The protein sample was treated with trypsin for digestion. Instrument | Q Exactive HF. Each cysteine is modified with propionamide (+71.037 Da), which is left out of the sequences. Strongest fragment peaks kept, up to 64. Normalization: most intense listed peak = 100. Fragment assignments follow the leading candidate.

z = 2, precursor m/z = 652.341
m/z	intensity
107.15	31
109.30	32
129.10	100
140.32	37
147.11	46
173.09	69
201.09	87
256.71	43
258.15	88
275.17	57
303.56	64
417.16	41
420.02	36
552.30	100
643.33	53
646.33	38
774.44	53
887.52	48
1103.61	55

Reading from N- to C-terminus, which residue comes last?
Lysine [K].

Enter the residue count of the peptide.
A total of 11 residues.

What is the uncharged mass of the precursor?
Taking the proton mass 1.00728 off the m/z and then multiplying by 2 gives 1302.667 Da.

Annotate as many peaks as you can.
ion	m/z
y1+	147.11
y2+	275.17
y5+	646.33
y6+	774.44
y7+	887.52
y9+	1103.61
y9++	552.30
b2+	201.09
b4+	417.16
y1-H2O+	129.10
y2-NH3+	258.15
a2+	173.09
precursor-H2O++	643.33

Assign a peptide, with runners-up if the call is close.
1) AESELKELEQK (prob. 99%)

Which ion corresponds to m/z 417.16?
Assignment for m/z 417.16: b4+, i.e. the first 4 residues (AESE), charge 1+.

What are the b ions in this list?
b2 and b4.

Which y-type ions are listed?
y1, y2, y5, y6, y7 and y9.

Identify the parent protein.
Myosin-11 (MYH11, A0A3Q1LWN6), residues 878 to 888.